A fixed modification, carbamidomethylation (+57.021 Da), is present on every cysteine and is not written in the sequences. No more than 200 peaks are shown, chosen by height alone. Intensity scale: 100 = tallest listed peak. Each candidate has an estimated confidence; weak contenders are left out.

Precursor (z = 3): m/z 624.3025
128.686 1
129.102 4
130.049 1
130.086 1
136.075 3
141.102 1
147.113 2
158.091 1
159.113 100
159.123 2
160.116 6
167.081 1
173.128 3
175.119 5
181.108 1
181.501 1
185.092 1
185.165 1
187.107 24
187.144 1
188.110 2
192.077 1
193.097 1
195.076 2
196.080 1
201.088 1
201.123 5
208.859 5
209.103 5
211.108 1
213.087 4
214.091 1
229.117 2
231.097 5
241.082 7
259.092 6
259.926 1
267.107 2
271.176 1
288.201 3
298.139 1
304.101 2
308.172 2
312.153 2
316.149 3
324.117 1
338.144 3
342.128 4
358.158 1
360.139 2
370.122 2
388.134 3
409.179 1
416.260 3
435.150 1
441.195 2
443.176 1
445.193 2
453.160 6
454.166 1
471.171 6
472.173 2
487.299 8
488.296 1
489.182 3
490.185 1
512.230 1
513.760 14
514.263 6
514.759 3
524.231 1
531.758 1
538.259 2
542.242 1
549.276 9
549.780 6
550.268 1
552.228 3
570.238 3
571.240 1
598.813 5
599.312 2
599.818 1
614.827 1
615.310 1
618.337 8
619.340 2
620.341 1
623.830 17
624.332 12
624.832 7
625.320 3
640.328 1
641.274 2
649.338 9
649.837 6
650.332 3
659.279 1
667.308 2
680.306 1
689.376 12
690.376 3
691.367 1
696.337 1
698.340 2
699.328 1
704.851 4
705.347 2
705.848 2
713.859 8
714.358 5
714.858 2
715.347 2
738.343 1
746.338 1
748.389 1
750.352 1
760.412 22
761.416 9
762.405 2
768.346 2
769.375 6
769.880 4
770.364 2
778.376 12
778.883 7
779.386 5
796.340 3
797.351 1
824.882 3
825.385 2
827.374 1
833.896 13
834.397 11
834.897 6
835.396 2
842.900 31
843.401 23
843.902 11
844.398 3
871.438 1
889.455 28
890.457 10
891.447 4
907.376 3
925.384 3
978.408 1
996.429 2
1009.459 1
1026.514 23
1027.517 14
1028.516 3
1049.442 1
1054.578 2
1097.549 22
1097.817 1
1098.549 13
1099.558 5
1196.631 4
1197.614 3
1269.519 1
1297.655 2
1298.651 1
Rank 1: unidentified

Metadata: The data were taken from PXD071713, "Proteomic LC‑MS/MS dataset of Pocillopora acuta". In terms of species, the sample is from Pocillopora acuta. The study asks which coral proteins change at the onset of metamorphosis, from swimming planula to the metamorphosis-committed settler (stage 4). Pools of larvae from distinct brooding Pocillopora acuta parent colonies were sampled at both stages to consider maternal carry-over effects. Enzyme: trypsin. Fragmentation was carried out by HCD, with Q Exactive HF as the instrument.